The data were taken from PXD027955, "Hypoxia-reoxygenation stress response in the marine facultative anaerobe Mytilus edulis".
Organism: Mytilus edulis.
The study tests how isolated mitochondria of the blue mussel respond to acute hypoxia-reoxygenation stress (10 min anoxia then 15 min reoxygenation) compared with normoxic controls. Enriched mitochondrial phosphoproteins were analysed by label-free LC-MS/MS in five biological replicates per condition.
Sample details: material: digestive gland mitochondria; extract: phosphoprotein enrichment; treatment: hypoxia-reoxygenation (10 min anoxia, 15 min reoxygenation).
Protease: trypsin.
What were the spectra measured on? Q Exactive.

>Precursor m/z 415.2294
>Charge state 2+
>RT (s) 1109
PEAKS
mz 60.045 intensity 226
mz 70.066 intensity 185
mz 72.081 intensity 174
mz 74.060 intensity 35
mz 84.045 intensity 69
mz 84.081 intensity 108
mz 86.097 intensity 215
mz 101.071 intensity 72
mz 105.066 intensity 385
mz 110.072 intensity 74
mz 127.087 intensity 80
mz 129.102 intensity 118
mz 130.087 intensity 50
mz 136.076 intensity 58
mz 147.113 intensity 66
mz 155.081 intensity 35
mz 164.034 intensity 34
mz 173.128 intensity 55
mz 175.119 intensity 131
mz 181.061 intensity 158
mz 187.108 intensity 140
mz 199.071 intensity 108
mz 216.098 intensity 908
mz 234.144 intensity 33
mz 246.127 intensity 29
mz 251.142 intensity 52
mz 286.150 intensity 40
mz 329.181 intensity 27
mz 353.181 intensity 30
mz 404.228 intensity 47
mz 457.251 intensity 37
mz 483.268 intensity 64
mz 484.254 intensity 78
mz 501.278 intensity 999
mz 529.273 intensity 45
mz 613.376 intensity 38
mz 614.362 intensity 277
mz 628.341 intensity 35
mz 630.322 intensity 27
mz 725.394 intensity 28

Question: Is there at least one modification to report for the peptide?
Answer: No, there is none to report.

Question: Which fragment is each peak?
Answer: y1+ = 175.119, y3+ = 404.228, y4+ = 501.278, y4++ = 251.142, y5+ = 614.362, b2+ = 216.098, b3+ = 329.181, y2-NH3+ = 286.150, y4-H2O+ = 483.268, y4-NH3+ = 484.254, y6-NH3+ = 725.394, b2-NH3+ = 199.071, a1+ = 60.045, imm(P) = 70.066, imm(T) = 74.060, imm(Q-NH3) = 84.045, imm(L/I) = 86.097, imm(Q) = 101.071

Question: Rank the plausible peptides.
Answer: SQIPTQR
Certainty: confident, 99%

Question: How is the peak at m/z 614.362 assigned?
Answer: m/z 614.362 = y5+; the last 5 residues (IPTQR), charge 1+.